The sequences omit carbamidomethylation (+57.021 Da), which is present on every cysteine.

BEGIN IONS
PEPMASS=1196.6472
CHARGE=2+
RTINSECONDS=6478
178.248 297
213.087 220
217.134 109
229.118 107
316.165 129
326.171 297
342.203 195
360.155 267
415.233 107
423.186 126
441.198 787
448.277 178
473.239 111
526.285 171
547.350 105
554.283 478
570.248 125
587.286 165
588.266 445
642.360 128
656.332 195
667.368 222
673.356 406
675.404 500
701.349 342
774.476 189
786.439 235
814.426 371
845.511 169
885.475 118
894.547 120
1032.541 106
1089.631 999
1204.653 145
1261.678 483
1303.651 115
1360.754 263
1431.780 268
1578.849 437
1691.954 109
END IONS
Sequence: FPDLDLIFAVGDPFAVGAVSTIK
Confidence: 0.99
Mods: none
Molecular formula: C114H174N24O32
Theoretical neutral mass: 2391.2726 Da
Precursor mass error: +3.0 ppm
Matched intensity: 87%
Bonds covered: 15 of 22
Ion assignments: 213.087 is PD internal, 217.134 is a2, 229.118 is DL internal, 316.165 is PFA internal, 326.171 is PDL internal, 342.203 is LDL internal, 360.155 is b3, 415.233 is PFAV internal, 441.198 is PDLD internal, 448.277 is y4, 473.239 is b4, 547.350 is y5, 554.283 is PDLDL internal, 570.248 is b5-H2O, 588.266 is b5, 667.368 is PDLDLI internal, 673.356 is a6, 675.404 is y7, 701.349 is b6, 774.476 is y8, 786.439 is a7, 814.426 is b7, 845.511 is y9, 1032.541 is b9, 1089.631 is y11, 1204.653 is y12, 1261.678 is y13, 1303.651 is b12, 1360.754 is y14, 1431.780 is y15, 1578.849 is y16, 1691.954 is y17

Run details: organism=Moorella thermoacetica ATCC 39073. The peptides come from proteins digested with trypsin. The peptide ions were fragmented by HCD; the mass spectrometer was Orbitrap Fusion Lumos.